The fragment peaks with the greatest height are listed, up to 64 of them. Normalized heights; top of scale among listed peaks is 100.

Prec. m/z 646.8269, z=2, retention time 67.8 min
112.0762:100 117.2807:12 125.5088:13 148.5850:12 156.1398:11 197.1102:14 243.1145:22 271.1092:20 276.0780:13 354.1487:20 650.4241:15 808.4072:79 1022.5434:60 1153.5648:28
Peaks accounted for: {"y6": 808.4072, "y8 +TL": 1022.5434, "y9 +M": 1153.5648, "b2 +[+42.0106]-PM": 271.1092, "b3-H2O": 354.1487, "a1": 112.0762, "a2": 243.1145}
Best match: [+42.0106]-PMTLGYWNIR (prob. 90%)
PTMs: acetylation on the N-terminus
Chemical formula: C60H89N15O15S
Theoretical neutral mass: 1291.6383 Da
Error: +0.7 ppm
Intensity explained: 78%
Bond coverage: 3 of 9
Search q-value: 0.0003
From protein: Glutathione S-transferase Mu 2 (GSTM2, P28161)
Protein positions: 2-11
Taxon: Homo sapiens

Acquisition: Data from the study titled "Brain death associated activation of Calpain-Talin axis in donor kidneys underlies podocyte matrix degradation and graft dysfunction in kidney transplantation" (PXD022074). Derived from Homo sapiens. The sample: run type: fraction series; material: kidney cortex biopsy, pooled; fraction: gel slice 19. Cleavage enzyme: trypsin. Acquisition was done on Q Exactive HF.